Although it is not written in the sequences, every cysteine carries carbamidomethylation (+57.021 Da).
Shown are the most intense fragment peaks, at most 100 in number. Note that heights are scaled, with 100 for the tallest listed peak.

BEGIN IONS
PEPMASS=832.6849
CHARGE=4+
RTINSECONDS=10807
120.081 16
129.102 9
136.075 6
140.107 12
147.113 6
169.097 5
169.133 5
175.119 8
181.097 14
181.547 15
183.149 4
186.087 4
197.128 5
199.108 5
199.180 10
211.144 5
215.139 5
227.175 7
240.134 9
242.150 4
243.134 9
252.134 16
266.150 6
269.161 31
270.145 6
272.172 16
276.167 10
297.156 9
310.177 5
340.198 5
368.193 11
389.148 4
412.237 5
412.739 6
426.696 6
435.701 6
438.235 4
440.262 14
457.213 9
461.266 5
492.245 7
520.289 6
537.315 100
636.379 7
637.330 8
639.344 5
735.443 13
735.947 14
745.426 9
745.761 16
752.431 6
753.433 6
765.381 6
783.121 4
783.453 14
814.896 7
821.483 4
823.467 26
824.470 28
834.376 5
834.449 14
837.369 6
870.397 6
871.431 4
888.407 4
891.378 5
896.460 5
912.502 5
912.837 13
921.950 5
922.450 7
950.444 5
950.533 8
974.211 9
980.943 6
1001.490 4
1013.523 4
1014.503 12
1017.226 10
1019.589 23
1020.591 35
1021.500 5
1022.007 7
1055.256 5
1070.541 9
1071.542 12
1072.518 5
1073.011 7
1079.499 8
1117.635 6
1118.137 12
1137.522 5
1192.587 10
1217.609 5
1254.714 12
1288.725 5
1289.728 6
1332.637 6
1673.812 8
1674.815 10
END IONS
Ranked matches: no confident match

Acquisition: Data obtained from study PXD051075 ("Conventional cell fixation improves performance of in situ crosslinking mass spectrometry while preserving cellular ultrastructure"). The study covers Escherichia coli and Homo sapiens. The sample: strain: A549; material: cells; treatment: 4% formaldehyde fixation; dose: 1 mM labeling reagent; time: 30 min labeling; medium: Ham's F-12K with 10% FBS. For digestion, trypsin was used. Which instrument and fragmentation? Orbitrap Eclipse and HCD.